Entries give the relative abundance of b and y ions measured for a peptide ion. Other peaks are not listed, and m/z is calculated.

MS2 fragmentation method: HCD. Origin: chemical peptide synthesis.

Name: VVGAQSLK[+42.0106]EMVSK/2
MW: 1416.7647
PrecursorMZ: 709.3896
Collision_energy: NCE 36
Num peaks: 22
147.113 18 y1
199.144 77 b2
234.145 78 y2
256.166 94 b3
327.203 14 b4
333.213 32 y3
413.245 17 b8(2+)
438.747 4 y7(2+)
455.261 2 b5
464.254 55 y4
482.263 30 y8(2+)
593.296 64 y5
610.321 10 y11(2+)
763.402 70 y6
825.483 1 b8
876.486 34 y7
954.525 2 b9
963.518 100 y8
1091.577 26 y9
1162.614 10 y10
1219.635 72 y11
1318.703 5 y12

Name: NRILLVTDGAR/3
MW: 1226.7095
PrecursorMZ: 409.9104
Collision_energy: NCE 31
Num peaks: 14
175.119 15 y1
246.156 2 y2
249.163 1 b4(2+)
260.130 2 y5(2+)
271.151 12 b2
303.178 71 y3
384.235 24 b3
418.204 33 y4
497.319 64 b4
519.252 86 y5
610.404 100 b5
618.321 21 y6
709.472 14 b6
731.405 3 y7

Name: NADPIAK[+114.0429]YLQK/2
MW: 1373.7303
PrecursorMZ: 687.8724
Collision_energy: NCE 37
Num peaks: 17
147.113 20 y1
186.087 100 b2
275.171 17 y2
301.114 29 b3
388.255 19 y3
398.167 9 b4
432.751 1 y6(2+)
489.293 1 y7(2+)
511.251 3 b5
537.819 18 y8(2+)
551.319 45 y4
582.288 4 b6
793.457 32 y5
864.494 76 y6
977.578 21 y7
1074.631 51 y8
1189.658 9 y9

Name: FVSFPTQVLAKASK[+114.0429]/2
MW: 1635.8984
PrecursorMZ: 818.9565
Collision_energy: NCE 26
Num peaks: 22
247.144 21 b2
261.156 15 y1
334.176 17 b3
348.188 11 y2
419.225 7 y3
481.245 3 b4
547.320 12 y4
578.838 48 y10(2+)
618.357 17 y5
652.372 23 y11(2+)
695.888 24 y12(2+)
731.441 23 y6
745.422 4 y13(2+)
830.509 15 y7
906.472 6 b8
958.568 5 y8
1059.616 11 y9
1156.668 100 y10
1289.725 7 b12
1303.737 7 y11
1376.757 6 b13
1390.769 15 y12

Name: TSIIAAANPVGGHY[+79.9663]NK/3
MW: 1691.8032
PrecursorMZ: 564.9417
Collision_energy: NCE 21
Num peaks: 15
189.087 10 b2
302.171 14 b3
415.255 9 b4
476.208 5 y8(2+)
486.292 3 b5
533.229 5 y9(2+)
557.329 1 b6
568.748 15 y10(2+)
604.266 32 y11(2+)
639.785 100 y12(2+)
696.327 84 y13(2+)
752.869 28 y14(2+)
755.287 4 y6
796.385 3 y15(2+)
951.408 5 y8

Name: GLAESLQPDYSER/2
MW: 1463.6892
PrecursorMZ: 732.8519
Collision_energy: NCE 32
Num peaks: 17
171.113 21 b2
175.119 7 y1
242.150 17 b3
304.162 1 y2
371.193 4 b4
391.194 5 y3
458.225 5 b5
554.257 27 y4
571.309 3 b6
669.284 4 y5
699.367 1 b7
766.337 100 y6
894.395 26 y7
1007.479 15 y8
1094.511 25 y9
1223.554 9 y10
1294.591 6 y11

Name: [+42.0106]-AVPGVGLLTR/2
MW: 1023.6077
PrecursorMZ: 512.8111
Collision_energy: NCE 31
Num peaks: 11
175.119 1 y1
213.123 4 b2
276.167 2 y2
389.251 3 y3
406.753 100 y8(2+)
456.287 3 y9(2+)
502.335 2 y4
559.356 16 y5
658.425 6 y6
715.446 15 y7
812.499 32 y8

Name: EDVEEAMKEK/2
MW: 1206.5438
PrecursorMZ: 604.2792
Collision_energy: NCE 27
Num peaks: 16
147.113 17 y1
245.077 75 b2
276.155 17 y2
344.145 25 b3
404.250 25 y3
432.710 17 y7(2+)
473.188 8 b4
482.244 92 y8(2+)
535.291 25 y4
539.758 33 y9(2+)
606.328 67 y5
673.268 8 b6
735.371 75 y6
864.413 100 y7
963.482 33 y8
1061.446 8 b9

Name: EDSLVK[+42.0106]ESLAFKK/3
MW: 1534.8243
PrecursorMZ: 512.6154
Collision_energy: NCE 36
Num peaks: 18
147.113 30 y1
245.077 10 b2
275.208 44 y2
332.109 9 b3
347.218 7 y6(2+)
411.740 2 y7(2+)
422.276 38 y3
445.193 3 b4
493.313 58 y4
496.792 95 y8(2+)
546.327 63 y9(2+)
602.869 10 y10(2+)
606.397 22 y5
646.385 3 y11(2+)
693.429 79 y6
822.472 100 y7
992.578 63 y8
1091.646 12 y9

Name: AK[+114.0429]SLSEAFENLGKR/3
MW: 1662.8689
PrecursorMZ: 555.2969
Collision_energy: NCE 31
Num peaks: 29
175.119 8 y1
237.163 1 y4(2+)
294.185 4 y5(2+)
303.214 2 y2
314.182 10 b2
358.706 7 y6(2+)
360.235 19 y3
365.690 2 b6(2+)
401.214 8 b3
432.240 13 y7(2+)
467.759 9 y8(2+)
473.319 8 y4
514.298 3 b4
532.280 9 y9(2+)
575.796 29 y10(2+)
587.362 26 y5
601.330 3 b5
632.338 19 y11(2+)
675.854 100 y12(2+)
716.405 33 y6
730.373 12 b6
796.923 5 y13(2+)
801.410 20 b7
863.473 25 y7
934.510 14 y8
948.479 5 b8
1063.553 3 y9
1077.521 2 b9
1150.585 9 y10

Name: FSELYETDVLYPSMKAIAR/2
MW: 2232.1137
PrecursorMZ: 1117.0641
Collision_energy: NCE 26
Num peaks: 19
175.119 6 y1
364.150 10 b3
430.277 4 y4
477.234 6 b4
640.298 12 b5
769.340 11 b6
873.497 100 y8
878.951 15 y15(2+)
935.493 13 y16(2+)
985.415 20 b8
1036.561 66 y9
1084.483 71 b9
1149.645 44 y10
1197.567 19 b10
1248.713 23 y11
1360.631 12 b11
1363.740 18 y12
1464.788 15 y13
1593.830 12 y14

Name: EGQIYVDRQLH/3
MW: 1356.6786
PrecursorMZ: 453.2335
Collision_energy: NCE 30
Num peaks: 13
156.077 40 y1
269.161 3 y2
277.164 6 y4(2+)
315.130 2 b3
334.677 9 y5(2+)
384.212 39 y6(2+)
465.743 100 y7(2+)
522.285 25 y8(2+)
553.320 4 y4
614.825 3 y10(2+)
668.347 13 y5
767.416 11 y6
930.479 5 y7

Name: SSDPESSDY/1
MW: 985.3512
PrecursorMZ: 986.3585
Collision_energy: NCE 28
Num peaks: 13
182.081 1 y1
290.098 12 b3
297.108 7 y2
384.140 2 y3
387.151 9 b4
471.172 9 y4
516.194 66 b5
600.215 2 y5
603.226 26 b6
690.258 26 b7
697.268 100 y6
805.285 14 b8
812.294 12 y7